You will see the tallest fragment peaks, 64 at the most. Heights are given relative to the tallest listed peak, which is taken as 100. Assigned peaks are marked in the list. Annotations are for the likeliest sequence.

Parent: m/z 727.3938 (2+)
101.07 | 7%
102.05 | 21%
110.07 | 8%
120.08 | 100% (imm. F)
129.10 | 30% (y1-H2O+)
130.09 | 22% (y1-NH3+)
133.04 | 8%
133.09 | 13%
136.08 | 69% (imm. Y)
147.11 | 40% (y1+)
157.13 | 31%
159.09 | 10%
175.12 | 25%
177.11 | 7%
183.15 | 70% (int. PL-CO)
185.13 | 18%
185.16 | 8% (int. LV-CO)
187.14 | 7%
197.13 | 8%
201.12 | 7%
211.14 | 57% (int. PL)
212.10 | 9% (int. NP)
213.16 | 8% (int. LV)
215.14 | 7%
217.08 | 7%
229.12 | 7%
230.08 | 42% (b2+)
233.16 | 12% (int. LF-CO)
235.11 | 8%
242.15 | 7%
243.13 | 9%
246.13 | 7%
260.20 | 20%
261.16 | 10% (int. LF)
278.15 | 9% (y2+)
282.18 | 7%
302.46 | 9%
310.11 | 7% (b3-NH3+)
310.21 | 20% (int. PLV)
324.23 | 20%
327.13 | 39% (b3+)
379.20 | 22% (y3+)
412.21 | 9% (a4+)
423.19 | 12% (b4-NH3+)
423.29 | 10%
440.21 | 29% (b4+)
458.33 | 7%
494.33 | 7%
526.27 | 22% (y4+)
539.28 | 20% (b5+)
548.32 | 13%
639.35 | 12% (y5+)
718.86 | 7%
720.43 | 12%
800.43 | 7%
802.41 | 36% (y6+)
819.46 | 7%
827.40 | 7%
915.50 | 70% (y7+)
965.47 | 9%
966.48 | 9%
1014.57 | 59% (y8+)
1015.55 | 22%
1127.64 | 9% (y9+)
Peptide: DNPLVLYLFTMK (0.99)
PTMs: none
Elemental formula: C69H108N14O18S
Calculated monoisotopic mass: 1452.7687 Da
Mass error: +3.0 ppm
Explained intensity: 68%
Backbone bonds with an ion: 10 of 11
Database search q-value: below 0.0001
Source protein: Aldehyde dehydrogenase domain-containing protein (100113596, A0A7M7QCP6)
Protein's organism: Nasonia vitripennis
Order not fixed by the main ion series: D1-N2

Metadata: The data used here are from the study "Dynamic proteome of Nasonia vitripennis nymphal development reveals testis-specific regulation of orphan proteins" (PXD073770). Sample from Nasonia vitripennis. Protease used: trypsin. The instrument in this experiment was Q Exactive HF.